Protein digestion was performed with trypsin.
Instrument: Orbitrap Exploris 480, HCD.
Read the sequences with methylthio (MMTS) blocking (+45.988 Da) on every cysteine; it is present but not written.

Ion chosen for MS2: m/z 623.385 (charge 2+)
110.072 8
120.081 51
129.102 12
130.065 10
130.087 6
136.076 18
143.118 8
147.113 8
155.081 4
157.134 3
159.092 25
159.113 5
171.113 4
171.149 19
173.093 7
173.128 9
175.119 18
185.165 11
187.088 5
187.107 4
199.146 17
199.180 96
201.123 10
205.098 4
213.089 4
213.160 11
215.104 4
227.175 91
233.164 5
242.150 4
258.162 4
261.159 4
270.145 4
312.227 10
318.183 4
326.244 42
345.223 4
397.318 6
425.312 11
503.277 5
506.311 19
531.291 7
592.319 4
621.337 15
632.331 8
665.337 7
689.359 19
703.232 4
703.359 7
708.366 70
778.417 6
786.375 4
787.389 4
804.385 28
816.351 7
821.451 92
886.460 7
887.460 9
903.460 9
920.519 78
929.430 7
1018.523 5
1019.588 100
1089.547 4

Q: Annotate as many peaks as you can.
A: y1 +R at 175.119, y4 +AFL at 506.311, y5 +D at 621.337, y6 +S at 708.366, y7 +L at 821.451, y8 +V at 920.519, y9 +V at 1019.588, b2 +LI at 227.175, b3 +V at 326.244, b4 +V at 425.312, a2 at 199.180, a4 at 397.318, internal VV-CO at 171.149, internal LS-CO at 173.128, internal IV-CO at 185.165, internal VV at 199.146, internal LS at 201.123, internal IV at 213.160, internal FL-CO at 233.164, internal FL at 261.159, internal IVV at 312.227, imm F at 120.081

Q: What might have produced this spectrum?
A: LIVVLSDAFLR
Confidence: very high

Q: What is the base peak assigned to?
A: Ion: y9. m/z: 1019.588. Corresponds to the last 9 residues (VVLSDAFLR), charge 1+.

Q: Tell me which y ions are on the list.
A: y1, y4, y5, y6, y7, y8 and y9.

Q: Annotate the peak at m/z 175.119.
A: The peak at m/z 175.119 is y1: the last residue (R), charge 1+.

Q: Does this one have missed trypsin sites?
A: Zero missed sites.